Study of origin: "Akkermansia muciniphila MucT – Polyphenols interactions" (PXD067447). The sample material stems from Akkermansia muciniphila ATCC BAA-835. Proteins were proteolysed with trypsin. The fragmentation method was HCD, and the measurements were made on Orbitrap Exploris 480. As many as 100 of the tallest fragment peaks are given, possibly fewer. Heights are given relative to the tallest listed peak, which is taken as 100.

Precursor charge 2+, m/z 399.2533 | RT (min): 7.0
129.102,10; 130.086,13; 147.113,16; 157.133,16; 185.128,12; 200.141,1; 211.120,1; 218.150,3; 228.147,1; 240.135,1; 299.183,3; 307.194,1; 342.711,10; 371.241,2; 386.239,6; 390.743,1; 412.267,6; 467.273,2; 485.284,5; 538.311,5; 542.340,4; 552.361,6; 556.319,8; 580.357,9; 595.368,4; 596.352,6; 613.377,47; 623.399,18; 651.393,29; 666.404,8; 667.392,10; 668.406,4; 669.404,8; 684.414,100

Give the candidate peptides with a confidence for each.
{"IAARPAAK": "99%"}

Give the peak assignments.
684.414 y7, 613.377 y6, 651.393 b7, 623.399 a7, 157.133 a2, 147.113 y1, 130.086 y1-NH3, 185.128 b2, 129.102 y1-H2O, 342.711 y7++, 667.392 y7-NH3, 580.357 b6, 412.267 b4, 552.361 a6, 596.352 y6-NH3, 386.239 y4, 542.340 y5, 218.150 y2, 299.183 internal AAR, 228.147 internal AR, 390.743 prec-NH3++, 307.194 y6++, 200.141 y2-H2O, 240.135 internal PAA

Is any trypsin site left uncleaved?
None present.

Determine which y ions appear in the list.
y1, y2, y4, y5, y6 and y7.